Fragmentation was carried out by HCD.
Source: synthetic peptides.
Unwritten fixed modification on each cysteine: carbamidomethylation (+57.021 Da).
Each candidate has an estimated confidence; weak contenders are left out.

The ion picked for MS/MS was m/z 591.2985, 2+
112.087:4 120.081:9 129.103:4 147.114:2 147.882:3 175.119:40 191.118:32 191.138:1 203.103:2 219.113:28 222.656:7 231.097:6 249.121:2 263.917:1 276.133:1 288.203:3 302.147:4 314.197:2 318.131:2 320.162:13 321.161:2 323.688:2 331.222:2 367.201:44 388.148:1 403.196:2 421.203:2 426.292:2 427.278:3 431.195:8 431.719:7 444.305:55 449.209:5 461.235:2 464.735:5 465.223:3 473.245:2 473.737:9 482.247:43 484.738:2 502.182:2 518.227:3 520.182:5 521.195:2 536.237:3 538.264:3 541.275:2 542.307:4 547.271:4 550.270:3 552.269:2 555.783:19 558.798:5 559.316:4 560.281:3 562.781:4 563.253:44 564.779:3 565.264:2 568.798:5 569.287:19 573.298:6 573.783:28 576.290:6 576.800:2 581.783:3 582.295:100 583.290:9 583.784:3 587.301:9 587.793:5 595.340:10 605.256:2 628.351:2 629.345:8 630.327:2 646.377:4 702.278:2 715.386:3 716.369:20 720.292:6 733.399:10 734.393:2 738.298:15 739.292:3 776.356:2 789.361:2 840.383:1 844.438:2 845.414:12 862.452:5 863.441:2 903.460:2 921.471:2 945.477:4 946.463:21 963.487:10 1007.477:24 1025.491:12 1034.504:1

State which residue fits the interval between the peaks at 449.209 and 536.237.
The gap equals 87.028 and corresponds to serine (S), which has a residue mass of 87.032.

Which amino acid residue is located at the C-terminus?
Arginine (R).

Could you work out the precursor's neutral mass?
Taking the proton mass 1.00728 off the m/z and then multiplying by 2 gives 1180.582 Da.

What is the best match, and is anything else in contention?
AFTESSDLRR
Match probability: 99%

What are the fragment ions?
{"112.09": "imm. R-NH3", "120.08": "imm. F", "175.12": "y1", "191.12": "a2", "203.10": "internal TE-CO", "219.11": "b2", "231.10": "internal TE", "302.15": "b3-H2O", "314.20": "y2-NH3", "318.13": "internal TES", "320.16": "b3", "323.69": "y5^2", "331.22": "y2", "367.20": "y6^2", "426.29": "y3-H2O", "427.28": "y3-NH3", "431.20": "b4-H2O", "431.72": "y7^2", "444.31": "y3", "449.21": "b4", "473.25": "y8-H2O^2", "473.74": "y8-NH3^2", "482.25": "y8^2", "518.23": "b5-H2O", "536.24": "b5", "542.31": "y4-NH3", "547.27": "y9-NH3^2", "555.78": "y9^2", "582.30": "p-H2O^2", "605.26": "b6-H2O", "628.35": "y5-H2O", "629.35": "y5-NH3", "715.39": "y6-H2O", "716.37": "y6-NH3", "720.29": "b7-H2O", "733.40": "y6", "738.30": "b7", "844.44": "y7-H2O", "845.41": "y7-NH3", "862.45": "y7", "945.48": "y8-H2O", "946.46": "y8-NH3", "963.49": "y8", "1007.48": "b9"}

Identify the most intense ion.
The signal at m/z 582.295 corresponds to p-H2O^2, namely the whole peptide after loss of water.